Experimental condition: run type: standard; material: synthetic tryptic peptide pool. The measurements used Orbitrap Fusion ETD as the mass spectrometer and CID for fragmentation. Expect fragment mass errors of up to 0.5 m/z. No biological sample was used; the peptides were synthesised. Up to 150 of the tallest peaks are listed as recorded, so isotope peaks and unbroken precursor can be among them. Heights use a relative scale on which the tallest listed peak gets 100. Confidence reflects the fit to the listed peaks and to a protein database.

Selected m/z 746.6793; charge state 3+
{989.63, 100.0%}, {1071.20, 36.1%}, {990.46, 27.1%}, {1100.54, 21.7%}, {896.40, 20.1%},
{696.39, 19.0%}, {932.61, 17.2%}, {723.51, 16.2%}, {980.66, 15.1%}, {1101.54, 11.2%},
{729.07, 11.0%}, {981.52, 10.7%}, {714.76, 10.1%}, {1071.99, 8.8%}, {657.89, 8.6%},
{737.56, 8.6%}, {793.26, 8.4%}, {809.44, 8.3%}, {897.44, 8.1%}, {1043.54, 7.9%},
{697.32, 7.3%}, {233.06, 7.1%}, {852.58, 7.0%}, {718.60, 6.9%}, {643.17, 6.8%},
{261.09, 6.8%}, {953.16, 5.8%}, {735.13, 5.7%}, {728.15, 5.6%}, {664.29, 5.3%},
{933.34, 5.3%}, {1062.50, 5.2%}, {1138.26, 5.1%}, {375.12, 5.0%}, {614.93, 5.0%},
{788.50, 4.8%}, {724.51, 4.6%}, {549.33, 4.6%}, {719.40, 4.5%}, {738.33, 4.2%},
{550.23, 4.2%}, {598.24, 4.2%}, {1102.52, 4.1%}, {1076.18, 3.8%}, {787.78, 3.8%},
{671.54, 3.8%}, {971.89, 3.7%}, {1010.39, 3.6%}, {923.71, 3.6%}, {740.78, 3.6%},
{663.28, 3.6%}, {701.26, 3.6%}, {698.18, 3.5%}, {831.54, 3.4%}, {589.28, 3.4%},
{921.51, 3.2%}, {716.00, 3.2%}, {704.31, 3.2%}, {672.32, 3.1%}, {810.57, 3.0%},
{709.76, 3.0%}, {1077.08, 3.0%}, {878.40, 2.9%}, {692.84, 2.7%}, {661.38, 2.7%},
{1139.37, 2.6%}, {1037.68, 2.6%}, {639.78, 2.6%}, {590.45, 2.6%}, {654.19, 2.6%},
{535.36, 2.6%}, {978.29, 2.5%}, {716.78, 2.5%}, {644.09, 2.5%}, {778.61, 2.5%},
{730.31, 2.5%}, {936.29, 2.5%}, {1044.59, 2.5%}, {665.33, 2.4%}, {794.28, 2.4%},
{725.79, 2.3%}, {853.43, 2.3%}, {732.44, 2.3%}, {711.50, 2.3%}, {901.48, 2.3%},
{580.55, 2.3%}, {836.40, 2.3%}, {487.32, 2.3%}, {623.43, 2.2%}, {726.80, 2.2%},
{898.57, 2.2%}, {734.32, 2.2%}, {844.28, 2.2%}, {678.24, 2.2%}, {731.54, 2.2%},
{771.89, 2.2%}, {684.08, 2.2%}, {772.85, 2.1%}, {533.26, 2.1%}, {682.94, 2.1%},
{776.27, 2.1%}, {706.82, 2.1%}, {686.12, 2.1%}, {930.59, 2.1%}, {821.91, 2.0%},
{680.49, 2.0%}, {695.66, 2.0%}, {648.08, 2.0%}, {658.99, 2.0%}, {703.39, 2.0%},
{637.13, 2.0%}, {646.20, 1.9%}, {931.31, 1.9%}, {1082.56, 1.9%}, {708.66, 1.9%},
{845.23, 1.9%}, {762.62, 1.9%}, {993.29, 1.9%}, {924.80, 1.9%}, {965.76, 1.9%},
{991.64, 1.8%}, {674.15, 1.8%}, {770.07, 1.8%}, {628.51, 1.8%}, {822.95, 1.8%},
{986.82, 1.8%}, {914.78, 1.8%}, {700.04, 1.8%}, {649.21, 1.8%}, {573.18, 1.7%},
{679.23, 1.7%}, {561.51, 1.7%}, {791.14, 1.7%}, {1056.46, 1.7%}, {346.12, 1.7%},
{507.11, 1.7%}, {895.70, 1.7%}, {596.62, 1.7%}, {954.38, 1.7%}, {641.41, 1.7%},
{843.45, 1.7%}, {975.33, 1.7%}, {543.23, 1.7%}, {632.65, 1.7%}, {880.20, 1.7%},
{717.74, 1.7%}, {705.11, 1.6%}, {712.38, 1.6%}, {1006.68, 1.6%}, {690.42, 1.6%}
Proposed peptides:
#1 PYNC(cam)EEC(cam)GKGFSIFSTLTK 99%
Calculated monoisotopic mass: 2237.0133 Da
Bond coverage: 12 of 18
Measured neutral mass: 2237.016 Da
Order not shown by the fragments: C4-E5, C7-G8, S15-K19
Peaks accounted for:
mz,ion
549.33,y5
696.39,y6 +F
809.44,y7 +I
896.40,y8 +S
1043.54,y9 +F
1100.54,y10 +G
723.51,y13^2 +C(cam)GK
932.61,y16^2 +C(cam)EE
989.63,y17^2 +N
1071.20,y18^2 +Y
261.09,b2 +PY
375.12,b3 +N
664.29,b5 +C(cam)E
793.26,b6 +E
1010.39,b8 +C(cam)G
980.66,y17-H2O^2
776.27,b6-NH3
936.29,b7-NH3
233.06,a2
665.33,b5 isotope
697.32,y6 isotope
794.28,b6 isotope
810.57,y7 isotope
897.44,y8 isotope
1044.59,y9 isotope
1101.54,y10 isotope